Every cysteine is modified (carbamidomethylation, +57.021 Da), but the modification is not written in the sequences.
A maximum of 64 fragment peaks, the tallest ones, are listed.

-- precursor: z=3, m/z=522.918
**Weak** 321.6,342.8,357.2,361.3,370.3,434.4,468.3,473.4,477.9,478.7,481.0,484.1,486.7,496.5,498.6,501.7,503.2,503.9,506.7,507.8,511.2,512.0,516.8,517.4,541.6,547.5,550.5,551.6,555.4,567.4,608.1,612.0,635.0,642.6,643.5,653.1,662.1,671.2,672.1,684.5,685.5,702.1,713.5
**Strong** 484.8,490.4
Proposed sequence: KGS[Phospho]DQWTHISTVK
Confidence in the match: 0.95
Modifications: phosphorylation on S3 | Calculated monoisotopic mass: 1565.7239 Da | Share of listed intensity explained: 57% | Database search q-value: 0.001 | Protein: Titin (Ttn, A2ASS6) | Species: Mus musculus | Order not shown by the fragments: K1-D4, Q5-H8, I9-K13
Explained peaks: 490.4 (p-H3PO4+++), 501.7 (b8-H2O++), 511.2 (b8++), 550.5 (y9++), 642.6 (y11-H3PO4++), 671.2 (y12-H3PO4++)

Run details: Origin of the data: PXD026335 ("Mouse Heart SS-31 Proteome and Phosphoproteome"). Sample species: Mus musculus. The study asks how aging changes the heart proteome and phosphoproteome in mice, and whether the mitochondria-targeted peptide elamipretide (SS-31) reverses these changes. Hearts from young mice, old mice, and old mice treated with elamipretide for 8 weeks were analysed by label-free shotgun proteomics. Sample details: material: heart; extract: phosphopeptide enrichment (Fe-IMAC); method: LTQ Orbitrap Velos, CID ion trap MS/MS. Proteolytic enzyme: trypsin. Fragment ions were generated by CID. Fragment masses are of low resolution, good to about 0.5 m/z.